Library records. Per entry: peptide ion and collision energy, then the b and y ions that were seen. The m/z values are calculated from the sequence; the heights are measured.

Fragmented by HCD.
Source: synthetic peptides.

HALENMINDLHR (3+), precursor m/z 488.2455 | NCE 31
• 175.119 / 12 (y1+)
• 209.103 / 13 (b2+)
• 213.135 / 2 (y3++)
• 283.140 / 2 (b5++)
• 312.178 / 8 (y2+)
• 322.187 / 6 (b3+)
• 327.670 / 6 (y5++)
• 384.212 / 3 (y6++)
• 425.262 / 23 (y3+)
• 451.230 / 10 (b4+)
• 540.289 / 18 (y4+)
• 565.273 / 68 (b5+)
• 654.332 / 100 (y5+)
• 696.313 / 58 (b6+)
• 767.416 / 20 (y6+)
• 809.397 / 4 (b7+)
• 898.456 / 3 (y7+)
• 1038.467 / 3 (b9+)

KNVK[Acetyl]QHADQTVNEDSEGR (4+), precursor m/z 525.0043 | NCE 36
• 175.119 / 12 (y1+)
• 232.140 / 50 (y2+)
• 243.145 / 4 (b2+)
• 342.214 / 4 (b3+)
• 361.183 / 18 (y3+)
• 389.222 / 16 (b6++)
• 424.741 / 12 (b7++)
• 448.215 / 89 (y4+)
• 482.254 / 60 (b8++)
• 546.283 / 68 (b9++)
• 563.242 / 70 (y5+)
• 596.807 / 35 (b10++)
• 640.378 / 6 (b5+)
• 646.341 / 6 (b11++)
• 692.285 / 31 (y6+)
• 777.437 / 5 (b6+)
• 806.328 / 100 (y7+)
• 848.474 / 7 (b7+)
• 963.501 / 14 (b8+)

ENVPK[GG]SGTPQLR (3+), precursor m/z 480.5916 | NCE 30
• 175.119 / 6 (y1+)
• 244.093 / 29 (b2+)
• 257.161 / 25 (y4++)
• 288.203 / 4 (y2+)
• 307.685 / 1 (y5++)
• 343.161 / 5 (b3+)
• 416.262 / 7 (y3+)
• 500.780 / 5 (y8++)
• 513.314 / 66 (y4+)
• 549.307 / 100 (y9++)
• 598.841 / 6 (y10++)
• 614.362 / 4 (y5+)
• 671.383 / 12 (y6+)
• 758.416 / 26 (y7+)
• 1000.553 / 3 (y8+)

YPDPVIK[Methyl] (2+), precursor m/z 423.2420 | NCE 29
• 161.128 / 6 (y1+)
• 235.670 / 5 (y4++)
• 261.123 / 4 (b2+)
• 274.213 / 6 (y2+)
• 341.710 / 60 (y6++)
• 373.281 / 2 (y3+)
• 376.150 / 3 (b3+)
• 470.334 / 100 (y4+)
• 585.361 / 20 (y5+)
• 682.413 / 42 (y6+)

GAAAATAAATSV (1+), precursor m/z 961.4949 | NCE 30
• 200.103 / 16 (b3+)
• 205.118 / 5 (y2+)
• 271.140 / 48 (b4+)
• 306.166 / 6 (y3+)
• 342.177 / 68 (b5+)
• 377.203 / 5 (y4+)
• 443.225 / 61 (b6+)
• 514.262 / 100 (b7+)
• 519.277 / 5 (y6+)
• 585.299 / 90 (b8+)
• 620.325 / 11 (y7+)
• 656.336 / 39 (b9+)
• 757.384 / 13 (b10+)

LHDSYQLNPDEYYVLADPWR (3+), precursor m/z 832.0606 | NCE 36
• 175.119 / 15 (y1+)
• 251.150 / 9 (b2+)
• 361.198 / 1 (y2+)
• 366.177 / 5 (b3+)
• 453.209 / 4 (b4+)
• 458.251 / 100 (y3+)
• 573.278 / 7 (y4+)
• 616.273 / 6 (b5+)
• 644.315 / 14 (y5+)
• 656.794 / 1 (b11++)
• 744.331 / 14 (b6+)
• 757.399 / 20 (y6+)
• 856.468 / 16 (y7+)
• 857.415 / 11 (b7+)
• 971.458 / 14 (b8+)
• 1019.531 / 10 (y8+)
• 1182.594 / 4 (y9+)
• 1311.637 / 2 (y10+)
• 1312.580 / 4 (b11+)
• 1475.644 / 2 (b12+)
• 1523.717 / 2 (y12+)